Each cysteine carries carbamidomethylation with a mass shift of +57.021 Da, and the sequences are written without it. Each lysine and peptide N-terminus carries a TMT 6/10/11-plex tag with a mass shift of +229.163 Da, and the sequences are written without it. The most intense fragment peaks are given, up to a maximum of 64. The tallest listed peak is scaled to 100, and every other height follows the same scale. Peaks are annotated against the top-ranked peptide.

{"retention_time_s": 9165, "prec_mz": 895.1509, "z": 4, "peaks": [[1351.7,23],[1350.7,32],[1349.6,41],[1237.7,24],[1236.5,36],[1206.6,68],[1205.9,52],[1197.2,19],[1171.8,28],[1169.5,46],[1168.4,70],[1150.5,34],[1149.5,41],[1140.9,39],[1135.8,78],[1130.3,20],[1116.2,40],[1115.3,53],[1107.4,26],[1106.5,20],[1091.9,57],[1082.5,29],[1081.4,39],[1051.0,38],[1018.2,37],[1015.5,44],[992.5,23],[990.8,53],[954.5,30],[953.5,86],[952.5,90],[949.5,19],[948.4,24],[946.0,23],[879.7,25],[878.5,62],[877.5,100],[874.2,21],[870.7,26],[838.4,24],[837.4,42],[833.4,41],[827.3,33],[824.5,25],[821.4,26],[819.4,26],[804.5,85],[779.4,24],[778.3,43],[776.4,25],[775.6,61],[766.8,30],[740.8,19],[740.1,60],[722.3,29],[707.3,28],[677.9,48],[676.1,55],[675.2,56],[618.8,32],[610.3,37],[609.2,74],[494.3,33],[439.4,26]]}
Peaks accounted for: b6^2 (439.4) | y4 (494.3) | y5 (609.2) | y5 isotope (610.3) | b4 (707.3) | y6 (722.3) | b5 (778.3) | b5 isotope (779.4) | y7-H2O (819.4) | y7 (837.4) | y7 isotope (838.4) | b6 (877.5) | b6 isotope (878.5) | y8 (952.5) | b7 (992.5) | b16^2 (1018.2) | y18^2 (1051.0) | y9 (1081.4) | y9 isotope (1082.5) | b17^2 (1091.9) | b8 (1107.4) | y19^2 (1115.3) | y10 (1168.4) | y10 isotope (1169.5) | y20^2 (1171.8) | b19^2 (1205.9) | b9 (1236.5) | b9 isotope (1237.7) | b10 (1349.6) | b10 isotope (1350.7)
Candidate: ADYQAVDDEIEANLEEFDISEDDIDDGFR
Confidence in the match: 99%
Close rivals: none close
Molecular formula: C150[13C]4H226N35[15N]O62 | Monoisotopic mass: 3576.5743 Da | Error: +0.1 ppm | Matched intensity: 49% | Bond coverage: 17 of 28 | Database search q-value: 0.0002

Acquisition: The sample was sourced from Homo sapiens. Sample conditions: fraction: 2. Digestion: trypsin. The mass spectrometer used was Orbitrap Fusion Lumos, with CID as the fragmentation method. The fragment scans are low resolution (about ±0.5 m/z).